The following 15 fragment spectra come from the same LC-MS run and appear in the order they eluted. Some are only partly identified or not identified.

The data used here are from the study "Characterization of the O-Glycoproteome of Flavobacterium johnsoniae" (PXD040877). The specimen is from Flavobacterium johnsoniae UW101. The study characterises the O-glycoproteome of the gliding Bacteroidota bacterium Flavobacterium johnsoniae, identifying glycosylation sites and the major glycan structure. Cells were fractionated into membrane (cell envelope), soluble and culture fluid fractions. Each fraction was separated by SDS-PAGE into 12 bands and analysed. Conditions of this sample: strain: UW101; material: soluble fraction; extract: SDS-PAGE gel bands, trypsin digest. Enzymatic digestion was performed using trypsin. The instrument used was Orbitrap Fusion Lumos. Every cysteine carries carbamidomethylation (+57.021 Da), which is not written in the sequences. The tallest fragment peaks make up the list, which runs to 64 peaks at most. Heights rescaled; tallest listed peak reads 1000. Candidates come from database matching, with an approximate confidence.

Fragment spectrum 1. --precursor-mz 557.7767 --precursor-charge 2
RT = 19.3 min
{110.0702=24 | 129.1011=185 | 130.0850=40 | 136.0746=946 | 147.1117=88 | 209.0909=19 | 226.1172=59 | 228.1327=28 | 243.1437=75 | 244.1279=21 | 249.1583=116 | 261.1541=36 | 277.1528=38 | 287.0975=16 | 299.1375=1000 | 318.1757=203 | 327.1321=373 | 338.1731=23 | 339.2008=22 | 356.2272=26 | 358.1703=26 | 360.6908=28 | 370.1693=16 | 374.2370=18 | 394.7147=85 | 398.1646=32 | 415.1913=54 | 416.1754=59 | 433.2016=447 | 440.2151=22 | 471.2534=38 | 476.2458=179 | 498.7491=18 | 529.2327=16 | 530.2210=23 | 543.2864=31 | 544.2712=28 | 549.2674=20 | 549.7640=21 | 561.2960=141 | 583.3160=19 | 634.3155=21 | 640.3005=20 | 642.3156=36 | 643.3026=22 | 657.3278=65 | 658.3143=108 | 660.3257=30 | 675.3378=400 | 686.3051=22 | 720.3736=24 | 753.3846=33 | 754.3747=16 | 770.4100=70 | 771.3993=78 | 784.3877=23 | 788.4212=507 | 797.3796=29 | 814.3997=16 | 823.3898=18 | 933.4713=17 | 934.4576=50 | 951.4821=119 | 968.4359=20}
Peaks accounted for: 129.10: y1-H2O; 130.09: y1-NH3; 136.07: Imm-Y; 147.11: y1; 228.13: internal IN; 243.14: y2-H2O; 244.13: y2-NH3; 249.16: internal YI-CO; 261.15: y2; 277.15: internal YI; 287.10: internal N(+0.98)GN; 299.14: a2; 318.18: y3; 327.13: b2; 338.17: y6 2+; 356.23: internal INK; 358.17: internal NKN(+0.98); 394.71: y7 2+; 415.19: y4-H2O; 416.18: y4-NH3; 433.20: y4; 440.22: b3; 471.25: internal INKN(+0.98); 476.25: y8 2+; 544.27: y5-NH3; 549.27: p-NH3 2+; 549.76: p-NH3 2+ iso1; 561.30: y5; 658.31: y6-NH3; 675.34: y6; 771.40: y7-NH3; 788.42: y7; 797.38: b6; 934.46: y8-NH3; 951.48: y8; 968.44: b8
Shortlist: {"YYINKN(+0.98)GNK": "confident, 99%"}

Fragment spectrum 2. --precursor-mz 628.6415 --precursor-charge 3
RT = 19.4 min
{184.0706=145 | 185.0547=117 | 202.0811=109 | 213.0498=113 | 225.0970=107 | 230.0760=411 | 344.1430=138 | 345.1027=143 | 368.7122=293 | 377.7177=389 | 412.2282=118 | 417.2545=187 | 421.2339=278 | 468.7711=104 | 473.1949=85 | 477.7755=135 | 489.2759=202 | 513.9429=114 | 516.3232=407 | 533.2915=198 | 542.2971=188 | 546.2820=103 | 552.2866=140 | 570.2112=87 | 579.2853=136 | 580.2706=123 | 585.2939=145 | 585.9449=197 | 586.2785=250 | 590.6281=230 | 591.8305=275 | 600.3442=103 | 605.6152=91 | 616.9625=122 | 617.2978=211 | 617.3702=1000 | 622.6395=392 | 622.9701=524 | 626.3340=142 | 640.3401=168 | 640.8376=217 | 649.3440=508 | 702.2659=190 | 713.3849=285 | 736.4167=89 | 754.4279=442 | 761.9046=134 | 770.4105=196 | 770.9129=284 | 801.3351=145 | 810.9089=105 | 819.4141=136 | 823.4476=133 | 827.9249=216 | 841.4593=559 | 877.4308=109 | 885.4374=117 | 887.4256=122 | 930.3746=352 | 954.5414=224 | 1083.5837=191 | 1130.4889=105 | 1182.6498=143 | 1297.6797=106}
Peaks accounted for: 202.08: a2; 213.05: b2-NH3; 225.10: internal SH; 230.08: b2; 344.14: internal DVE; 345.10: b3; 368.71: y6-H2O 2+; 377.72: y6 2+; 412.23: y7-H2O 2+; 417.25: y3; 421.23: y7 2+; 468.77: y8-H2O 2+; 473.19: internal DN(+0.98)NK; 477.78: y8 2+; 513.94: y13 3+; 516.32: y4; 533.29: y9-H2O 2+; 542.30: y9 2+; 552.29: y14 3+; 570.21: b5-NH3; 590.63: y15 3+; 591.83: y10 2+; 600.34: y5-NH3; 617.37: y5; 622.64: p-H2O 3+; 622.97: p-NH3 3+; 640.34: y11-H2O 2+; 640.84: y11-H2O 2+ iso1; 649.34: y11 2+; 702.27: b6; 713.38: y12 2+; 736.42: y6-H2O; 754.43: y6; 761.90: y13-NH3 2+; 770.41: y13 2+; 770.91: y13 2+ iso1; 801.34: b7; 819.41: y14-NH3 2+; 823.45: y7-H2O; 827.92: y14 2+; 841.46: y7; 885.44: y15 2+; 930.37: b8; 954.54: y8; 1083.58: y9; 1130.49: b10; 1182.65: y10; 1297.68: y11
Shortlist: {"NDN(+0.98)NKDVELSHTVNRK": "fairly confident, 95%"}

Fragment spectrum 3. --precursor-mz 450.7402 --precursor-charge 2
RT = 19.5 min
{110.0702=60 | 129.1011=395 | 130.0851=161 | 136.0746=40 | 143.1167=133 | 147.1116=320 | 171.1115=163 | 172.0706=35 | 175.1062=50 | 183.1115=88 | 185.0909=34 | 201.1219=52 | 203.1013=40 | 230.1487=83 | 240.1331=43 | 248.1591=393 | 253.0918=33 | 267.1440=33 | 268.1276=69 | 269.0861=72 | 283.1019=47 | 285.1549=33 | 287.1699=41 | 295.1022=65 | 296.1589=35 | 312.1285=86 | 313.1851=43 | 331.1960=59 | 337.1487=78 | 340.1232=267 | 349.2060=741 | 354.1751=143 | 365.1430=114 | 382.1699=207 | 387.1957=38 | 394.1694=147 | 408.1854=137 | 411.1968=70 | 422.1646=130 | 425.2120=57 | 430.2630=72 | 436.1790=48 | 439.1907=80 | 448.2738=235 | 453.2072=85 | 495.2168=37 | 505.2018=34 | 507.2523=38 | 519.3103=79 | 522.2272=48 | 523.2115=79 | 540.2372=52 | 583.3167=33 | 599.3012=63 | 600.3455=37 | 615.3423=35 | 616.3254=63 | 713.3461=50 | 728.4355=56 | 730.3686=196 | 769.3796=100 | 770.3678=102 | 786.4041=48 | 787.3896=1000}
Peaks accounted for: 129.10: y1-H2O; 130.09: y1-NH3; 143.12: a2; 147.11: y1; 171.11: b2; 172.07: internal GN; 175.11: internal TT-CO; 183.11: internal VT-H2O; 185.09: internal TT-H2O; 201.12: internal VT; 203.10: internal TT; 230.15: y2-H2O; 248.16: y2; 267.14: b3-H2O; 268.13: b3-NH3; 269.09: internal GNN(-17.03); 283.10: internal NN(-17.03)A; 285.15: b3; 331.20: y3-H2O; 340.12: internal GNN(-17.03)A; 349.21: y3; 354.18: a4; 365.14: b4-NH3; 382.17: b4; 425.21: a5; 430.26: y4-H2O; 436.18: b5-NH3; 448.27: y4; 453.21: b5; 519.31: y5; 599.30: y6-NH3; 616.33: y6; 713.35: y7-NH3; 730.37: y7; 769.38: y8-H2O; 770.37: y8-NH3; 787.39: y8
Shortlist: {"LGNN(-17.03)AVTTK": "leaning, 75%"}

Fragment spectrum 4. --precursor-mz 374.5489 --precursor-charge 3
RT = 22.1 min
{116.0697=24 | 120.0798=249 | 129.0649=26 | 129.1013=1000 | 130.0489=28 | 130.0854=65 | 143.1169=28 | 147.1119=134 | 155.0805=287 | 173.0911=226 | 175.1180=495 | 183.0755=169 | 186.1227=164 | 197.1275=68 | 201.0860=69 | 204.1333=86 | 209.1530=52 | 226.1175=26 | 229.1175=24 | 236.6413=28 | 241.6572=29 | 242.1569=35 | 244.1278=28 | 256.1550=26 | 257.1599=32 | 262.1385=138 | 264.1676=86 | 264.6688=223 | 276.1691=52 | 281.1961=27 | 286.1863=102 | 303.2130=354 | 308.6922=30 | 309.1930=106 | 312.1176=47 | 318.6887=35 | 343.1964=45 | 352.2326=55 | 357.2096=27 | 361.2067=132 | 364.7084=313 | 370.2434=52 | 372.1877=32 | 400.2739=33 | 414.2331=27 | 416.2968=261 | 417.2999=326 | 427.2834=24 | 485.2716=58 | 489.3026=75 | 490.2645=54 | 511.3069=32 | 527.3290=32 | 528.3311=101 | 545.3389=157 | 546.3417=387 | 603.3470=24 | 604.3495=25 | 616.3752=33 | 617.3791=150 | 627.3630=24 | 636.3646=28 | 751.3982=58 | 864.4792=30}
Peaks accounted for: 120.08: b3-H2O 2+; 129.06: b2; 129.10: y1-H2O; 130.09: y1-NH3; 147.11: y1; 236.64: y4-NH3 2+; 244.13: y2-H2O; 257.16: b3; 262.14: y2; 318.69: y5 2+; 343.20: y3-H2O; 352.23: b4-H2O; 361.21: y3; 370.24: b4; 485.27: b5; 489.30: y4; 636.36: y5; 751.40: y6; 864.48: y7
Shortlist: {"AGKIDFKVDK via the M+1 peak": "confident, 99%"}

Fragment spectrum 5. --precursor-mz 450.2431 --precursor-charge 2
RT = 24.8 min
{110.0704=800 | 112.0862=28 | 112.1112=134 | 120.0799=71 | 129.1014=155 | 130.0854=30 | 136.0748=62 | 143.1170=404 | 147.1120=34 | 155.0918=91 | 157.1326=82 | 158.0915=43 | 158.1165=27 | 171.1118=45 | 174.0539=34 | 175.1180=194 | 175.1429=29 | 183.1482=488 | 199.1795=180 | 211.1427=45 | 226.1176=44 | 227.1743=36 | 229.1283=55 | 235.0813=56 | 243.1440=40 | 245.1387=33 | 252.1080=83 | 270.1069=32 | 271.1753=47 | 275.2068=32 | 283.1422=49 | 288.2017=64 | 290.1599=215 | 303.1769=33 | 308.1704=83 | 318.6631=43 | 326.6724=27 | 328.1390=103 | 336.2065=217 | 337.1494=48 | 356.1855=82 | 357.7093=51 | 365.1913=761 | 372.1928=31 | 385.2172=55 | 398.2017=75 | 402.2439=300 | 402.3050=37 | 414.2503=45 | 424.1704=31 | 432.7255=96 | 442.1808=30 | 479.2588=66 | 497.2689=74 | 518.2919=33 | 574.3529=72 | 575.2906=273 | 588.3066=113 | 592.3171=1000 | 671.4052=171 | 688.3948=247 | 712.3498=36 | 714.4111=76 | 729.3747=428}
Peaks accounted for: 110.07: Imm-H; 112.09: Imm-R-NH3; 143.12: a2; 158.09: y1-NH3; 171.11: b2; 175.12: y1; 271.18: y2-NH3; 288.20: y2; 290.16: b3-H2O; 308.17: b3; 328.14: internal HW(+3.99); 365.19: y5 2+; 385.22: y3-NH3; 402.24: y3; 442.18: internal HW(+3.99)N; 575.29: y4-NH3; 592.32: y4; 712.35: y5-NH3; 729.37: y5
Shortlist: {"GIHW(+3.99)NIR": "fairly confident, 90%"}

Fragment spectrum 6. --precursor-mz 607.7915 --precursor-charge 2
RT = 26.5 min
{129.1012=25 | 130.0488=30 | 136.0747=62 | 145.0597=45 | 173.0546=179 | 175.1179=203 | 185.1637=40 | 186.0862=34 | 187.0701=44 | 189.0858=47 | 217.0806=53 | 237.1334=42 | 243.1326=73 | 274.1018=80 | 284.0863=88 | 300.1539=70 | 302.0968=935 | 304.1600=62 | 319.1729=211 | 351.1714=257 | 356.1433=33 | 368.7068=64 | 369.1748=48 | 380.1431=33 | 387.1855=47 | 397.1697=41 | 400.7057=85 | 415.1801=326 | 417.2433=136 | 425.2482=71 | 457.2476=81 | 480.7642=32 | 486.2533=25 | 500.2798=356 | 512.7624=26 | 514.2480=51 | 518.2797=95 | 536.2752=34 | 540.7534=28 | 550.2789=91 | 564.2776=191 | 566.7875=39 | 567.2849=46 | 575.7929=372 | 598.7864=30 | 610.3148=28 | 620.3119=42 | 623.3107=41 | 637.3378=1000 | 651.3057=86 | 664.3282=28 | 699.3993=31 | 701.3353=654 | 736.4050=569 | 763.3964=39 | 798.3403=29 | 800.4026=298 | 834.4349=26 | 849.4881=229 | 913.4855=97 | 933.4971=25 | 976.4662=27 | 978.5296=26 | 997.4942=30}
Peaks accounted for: 145.06: a2; 173.05: b2; 175.12: y1; 187.07: internal GE; 237.13: internal VH; 243.13: internal EL; 274.10: a3; 284.09: b3-H2O; 300.15: internal GEL; 302.10: b3; 304.16: y2; 319.17: y5-CH4SO 2+; 351.17: y5 2+; 368.71: y6-CH4SO 2+; 387.19: a4; 397.17: b4-H2O; 400.71: y6 2+; 415.18: b4; 417.24: y3; 425.25: y7-CH4SO 2+; 457.25: y7 2+; 486.25: a5; 500.28: y4-CH4SO; 512.76: y8-H2O 2+; 514.25: b5; 518.28: y9-CH4SO 2+; 550.28: y9 2+; 564.28: y4; 575.79: p-CH4SO 2+; 598.79: p-H2O 2+; 623.31: a6; 637.34: y5-CH4SO; 651.31: b6; 701.34: y5; 736.41: y6-CH4SO; 798.34: b7; 800.40: y6; 849.49: y7-CH4SO; 913.49: y7; 976.47: b9-CH4SO; 978.53: y8-CH4SO
Shortlist: {"N(+0.98)GELVHM(+15.99)LER": "confident, 99%"}

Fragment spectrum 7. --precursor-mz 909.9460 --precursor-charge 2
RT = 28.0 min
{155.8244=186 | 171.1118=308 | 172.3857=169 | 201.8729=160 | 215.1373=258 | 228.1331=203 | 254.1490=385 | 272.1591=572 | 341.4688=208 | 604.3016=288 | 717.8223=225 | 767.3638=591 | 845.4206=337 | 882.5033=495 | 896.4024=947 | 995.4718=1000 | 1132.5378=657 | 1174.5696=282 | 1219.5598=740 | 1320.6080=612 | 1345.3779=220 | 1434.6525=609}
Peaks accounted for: 171.11: b2; 215.14: internal IT; 228.13: internal IN; 254.15: b3-H2O; 272.16: b3; 604.30: y5; 717.82: y12 2+; 767.36: y6; 896.40: y7; 995.47: y8; 1132.54: y9; 1219.56: y10; 1320.61: y11; 1434.65: y12
Shortlist: {"GITINTSHVEYE(+14.02)TANR": "fairly confident, 85%"}

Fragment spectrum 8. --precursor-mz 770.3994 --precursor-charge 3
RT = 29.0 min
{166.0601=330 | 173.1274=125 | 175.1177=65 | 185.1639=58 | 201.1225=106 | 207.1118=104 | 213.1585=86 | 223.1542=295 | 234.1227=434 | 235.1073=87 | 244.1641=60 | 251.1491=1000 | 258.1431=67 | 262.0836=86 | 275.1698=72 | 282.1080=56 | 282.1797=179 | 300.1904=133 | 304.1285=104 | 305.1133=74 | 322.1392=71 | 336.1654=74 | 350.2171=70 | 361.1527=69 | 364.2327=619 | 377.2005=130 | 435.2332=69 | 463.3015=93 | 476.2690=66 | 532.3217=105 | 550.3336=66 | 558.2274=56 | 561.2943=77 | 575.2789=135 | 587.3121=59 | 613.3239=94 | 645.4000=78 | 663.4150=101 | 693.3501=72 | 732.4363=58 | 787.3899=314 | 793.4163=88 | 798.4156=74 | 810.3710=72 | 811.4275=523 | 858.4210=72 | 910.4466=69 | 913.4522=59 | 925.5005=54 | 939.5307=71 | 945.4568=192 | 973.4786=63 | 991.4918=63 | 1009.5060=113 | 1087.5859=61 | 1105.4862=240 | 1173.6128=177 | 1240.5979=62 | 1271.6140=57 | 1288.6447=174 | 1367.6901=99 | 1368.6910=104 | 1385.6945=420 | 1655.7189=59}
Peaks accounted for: 173.13: internal SI-CO; 185.16: internal LV-CO; 201.12: internal SI; 207.11: internal SF-CO; 213.16: internal LV; 223.15: a2; 235.11: internal SF; 251.15: b2; 258.14: y2-H2O; 262.08: internal CT; 282.18: internal LVS-H2O; 300.19: internal LVS; 336.17: internal PTH; 350.22: internal HLV; 361.15: internal SIC; 364.23: b3; 377.20: y3; 435.23: internal PTHV; 463.30: b4; 476.27: y4; 532.32: b5-H2O; 550.33: b5; 575.28: internal PN(+0.98)SFK; 587.31: y10 2+; 613.32: y5; 645.40: b6-H2O; 663.42: b6; 693.35: y12 2+; 793.42: y7-H2O; 798.42: b14 2+; 811.43: y7; 939.53: y8; 973.48: y17 2+; 1173.61: y10; 1271.61: y11-NH3; 1288.64: y11; 1367.69: y12-H2O; 1368.69: y12-NH3; 1385.69: y12
Shortlist: {"IHLVSICTPN(+0.98)SFKPTHVTEK": "confident, 99%"}

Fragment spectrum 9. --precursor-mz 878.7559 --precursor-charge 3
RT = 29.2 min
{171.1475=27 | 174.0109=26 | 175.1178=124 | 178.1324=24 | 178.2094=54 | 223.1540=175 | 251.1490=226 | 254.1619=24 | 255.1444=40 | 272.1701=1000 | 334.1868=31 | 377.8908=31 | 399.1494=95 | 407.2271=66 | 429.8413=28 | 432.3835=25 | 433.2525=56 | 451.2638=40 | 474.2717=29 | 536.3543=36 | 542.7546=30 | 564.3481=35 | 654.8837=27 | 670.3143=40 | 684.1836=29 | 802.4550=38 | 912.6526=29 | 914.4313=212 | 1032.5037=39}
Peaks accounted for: 175.12: y1; 223.15: a2; 251.15: b2; 254.16: y2-H2O; 255.14: y2-NH3; 272.17: y2; 334.19: b3-H2O; 399.15: internal PADD; 433.25: b4-H2O; 451.26: b4; 536.35: a5; 564.35: b5; 670.31: y6; 802.46: b7; 914.43: y8; 1032.50: b9
Shortlist: {"HLTVLHTN(+0.98)DVHSHIDPFPADDPR": "fairly confident, 90%"}

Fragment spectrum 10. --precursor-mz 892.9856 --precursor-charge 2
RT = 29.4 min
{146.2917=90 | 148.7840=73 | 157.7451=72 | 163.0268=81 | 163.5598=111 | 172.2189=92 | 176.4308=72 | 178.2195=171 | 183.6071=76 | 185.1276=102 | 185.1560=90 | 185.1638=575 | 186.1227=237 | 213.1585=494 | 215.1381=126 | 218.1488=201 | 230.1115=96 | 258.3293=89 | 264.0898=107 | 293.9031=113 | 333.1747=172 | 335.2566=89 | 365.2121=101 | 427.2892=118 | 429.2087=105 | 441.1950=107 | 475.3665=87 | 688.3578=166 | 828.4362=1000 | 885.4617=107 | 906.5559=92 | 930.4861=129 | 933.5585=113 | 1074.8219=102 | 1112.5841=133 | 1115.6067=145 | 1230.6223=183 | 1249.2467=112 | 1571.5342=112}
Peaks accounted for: 185.16: a2; 213.16: b2; 218.15: y2; 333.17: y3; 427.29: b4; 429.21: internal QN(+0.98)GK; 688.36: y6; 930.49: y8; 1115.61: y10; 1230.62: y11
Shortlist: {"LVITQN(+0.98)GKEILNQDAK": "fairly confident, 85%"}

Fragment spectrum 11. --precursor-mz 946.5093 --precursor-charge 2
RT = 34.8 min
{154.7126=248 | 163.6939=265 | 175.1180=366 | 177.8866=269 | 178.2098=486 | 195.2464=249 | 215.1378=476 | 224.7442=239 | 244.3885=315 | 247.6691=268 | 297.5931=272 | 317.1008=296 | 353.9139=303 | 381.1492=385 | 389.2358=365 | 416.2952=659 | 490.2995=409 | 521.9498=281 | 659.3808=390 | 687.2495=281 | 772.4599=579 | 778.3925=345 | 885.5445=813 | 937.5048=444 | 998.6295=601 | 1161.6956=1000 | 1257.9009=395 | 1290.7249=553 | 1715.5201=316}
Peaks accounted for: 175.12: y1; 215.14: a2; 416.30: y3; 659.38: y5; 772.46: y6; 885.54: y7; 937.50: p-NH3 2+; 998.63: y8; 1161.70: y9; 1290.72: y10
Shortlist: {"ELTEQEYLLLQDKIR via the M+1 peak": "confident, 99%"}

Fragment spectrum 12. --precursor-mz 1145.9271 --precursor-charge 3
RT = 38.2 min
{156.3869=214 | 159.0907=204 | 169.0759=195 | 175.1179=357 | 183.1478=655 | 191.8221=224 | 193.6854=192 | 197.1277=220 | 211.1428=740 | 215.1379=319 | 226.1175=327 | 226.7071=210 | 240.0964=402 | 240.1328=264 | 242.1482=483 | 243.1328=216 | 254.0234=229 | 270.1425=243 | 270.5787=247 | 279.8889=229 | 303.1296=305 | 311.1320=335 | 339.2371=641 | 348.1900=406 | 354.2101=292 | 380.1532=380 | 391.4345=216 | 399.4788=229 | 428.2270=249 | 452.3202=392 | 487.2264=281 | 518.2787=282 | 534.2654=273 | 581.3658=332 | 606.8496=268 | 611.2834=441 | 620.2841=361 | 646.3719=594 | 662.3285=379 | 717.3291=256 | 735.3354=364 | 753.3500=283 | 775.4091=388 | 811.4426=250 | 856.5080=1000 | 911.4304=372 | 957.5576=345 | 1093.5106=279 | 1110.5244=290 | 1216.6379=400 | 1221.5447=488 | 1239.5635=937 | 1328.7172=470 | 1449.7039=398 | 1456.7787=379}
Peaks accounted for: 240.10: b2-H2O; 242.15: internal GAL; 303.13: internal SSGA; 311.13: b3-H2O; 339.24: internal PIK; 452.32: internal PIKI; 487.23: internal PFNQ; 518.28: y4; 581.37: internal PIKIE; 611.28: b11-H2O 2+; 620.28: b11 2+; 646.37: y5; 735.34: b7-H2O; 753.35: b7; 856.51: y7; 957.56: y8; 1093.51: b10-H2O; 1221.54: b11-H2O; 1239.56: b11; 1328.72: y11; 1449.70: b13; 1456.78: y12
Shortlist: {"Q(+0.98)QASISHPFNQPLLSSGALQIEETPIKIEKE via the M+2 peak": "leaning, 75%", "QQ(+0.98)ASISHPFNQPLLSSGALQIEETPIKIEKE via the M+2 peak": "doubtful, 10%"}

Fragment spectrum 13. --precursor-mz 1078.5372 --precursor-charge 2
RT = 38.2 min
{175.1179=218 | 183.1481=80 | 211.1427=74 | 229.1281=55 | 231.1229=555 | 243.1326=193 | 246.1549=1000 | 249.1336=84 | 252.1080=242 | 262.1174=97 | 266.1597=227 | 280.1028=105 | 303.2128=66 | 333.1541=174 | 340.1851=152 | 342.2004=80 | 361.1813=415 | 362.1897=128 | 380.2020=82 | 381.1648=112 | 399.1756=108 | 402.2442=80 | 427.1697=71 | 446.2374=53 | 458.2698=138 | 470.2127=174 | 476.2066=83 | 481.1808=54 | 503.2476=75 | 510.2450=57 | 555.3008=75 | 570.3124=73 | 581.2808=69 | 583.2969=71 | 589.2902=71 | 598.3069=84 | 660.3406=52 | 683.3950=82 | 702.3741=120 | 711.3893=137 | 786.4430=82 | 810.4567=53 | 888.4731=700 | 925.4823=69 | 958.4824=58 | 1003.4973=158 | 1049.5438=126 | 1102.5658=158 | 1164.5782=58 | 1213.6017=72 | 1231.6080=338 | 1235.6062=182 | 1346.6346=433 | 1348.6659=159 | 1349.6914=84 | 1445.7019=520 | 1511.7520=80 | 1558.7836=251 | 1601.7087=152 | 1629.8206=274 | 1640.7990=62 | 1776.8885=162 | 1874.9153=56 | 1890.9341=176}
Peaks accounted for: 175.12: y1; 229.13: y2-NH3; 246.15: y2; 249.13: b2-NH3; 252.11: internal HN; 262.12: internal NF; 266.16: b2; 333.15: internal NFA; 342.20: internal LID; 361.18: y3; 362.19: b3-H2O; 380.20: b3; 399.18: internal HNF; 446.24: internal NFAI; 470.21: internal HNFA; 476.21: y4; 510.25: b4-NH3; 570.31: a5; 581.28: b5-NH3; 589.29: y5; 598.31: b5; 683.40: a6; 702.37: y6; 711.39: b6; 810.46: b7; 888.47: y8; 925.48: b8; 1003.50: y9; 1102.57: y10; 1213.60: y11-H2O; 1231.61: y11; 1346.63: y12; 1445.70: y13; 1558.78: y14; 1629.82: y15; 1776.89: y16; 1890.93: y17
Shortlist: {"KHNFAIVDEVDSVLIDDAR": "fairly confident, 90%"}

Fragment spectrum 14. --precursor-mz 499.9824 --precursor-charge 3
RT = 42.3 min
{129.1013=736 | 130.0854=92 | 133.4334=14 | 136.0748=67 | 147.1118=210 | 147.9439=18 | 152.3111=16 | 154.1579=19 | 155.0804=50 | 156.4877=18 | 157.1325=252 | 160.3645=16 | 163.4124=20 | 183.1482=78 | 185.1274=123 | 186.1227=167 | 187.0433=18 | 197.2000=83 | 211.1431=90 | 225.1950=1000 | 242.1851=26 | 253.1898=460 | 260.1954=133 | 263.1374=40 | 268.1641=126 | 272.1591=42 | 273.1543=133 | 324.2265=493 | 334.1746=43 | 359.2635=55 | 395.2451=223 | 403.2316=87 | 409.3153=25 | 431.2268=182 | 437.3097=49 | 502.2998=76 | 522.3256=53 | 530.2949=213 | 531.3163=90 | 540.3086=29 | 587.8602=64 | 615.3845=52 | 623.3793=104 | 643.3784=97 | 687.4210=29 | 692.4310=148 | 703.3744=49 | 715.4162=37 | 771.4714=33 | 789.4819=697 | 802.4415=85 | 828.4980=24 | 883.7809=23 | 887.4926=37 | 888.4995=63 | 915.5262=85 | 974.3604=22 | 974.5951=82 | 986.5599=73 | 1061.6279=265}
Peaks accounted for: 129.10: y1-H2O; 130.09: y1-NH3; 136.07: Imm-Y; 147.11: y1; 155.08: internal PG; 157.13: internal LA-CO; 185.13: internal LA; 186.12: internal GK; 225.20: a2; 242.19: y2-H2O; 253.19: b2; 260.20: y2; 263.14: internal YV; 268.16: internal PGL; 272.16: internal AIS; 273.15: internal SGK; 324.23: b3; 334.17: internal GLY; 359.26: y3; 395.25: y7 2+; 409.32: a4; 431.23: internal PGLY; 437.31: b4; 522.33: y4; 530.29: internal PGLYV; 531.32: y10 2+; 587.86: y11 2+; 623.38: y12 2+; 643.38: internal PGLYVL; 692.43: y6; 789.48: y7; 974.60: y9; 1061.63: y10
Shortlist: {"(+26.02)-ILAISGKPGLYVLK": "fairly confident, 85%"}

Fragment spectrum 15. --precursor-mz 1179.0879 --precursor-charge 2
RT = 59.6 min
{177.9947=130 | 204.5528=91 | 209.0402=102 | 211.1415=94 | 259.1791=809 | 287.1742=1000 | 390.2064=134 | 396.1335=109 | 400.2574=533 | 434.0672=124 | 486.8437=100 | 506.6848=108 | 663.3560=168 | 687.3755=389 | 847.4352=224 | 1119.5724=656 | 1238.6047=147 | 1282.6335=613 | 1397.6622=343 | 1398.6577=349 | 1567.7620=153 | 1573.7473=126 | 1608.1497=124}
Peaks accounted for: 211.14: internal PL; 259.18: a2; 287.17: b2; 390.21: y4; 400.26: b3; 687.38: y7; 847.44: b7; 1119.57: y11; 1238.60: b10; 1282.63: y12; 1397.66: y13; 1398.66: y13 iso1; 1567.76: y15
Shortlist: {"(+26.02)-LFLFDQGIDYPFSTPLSASGR": "tentative, 40%"}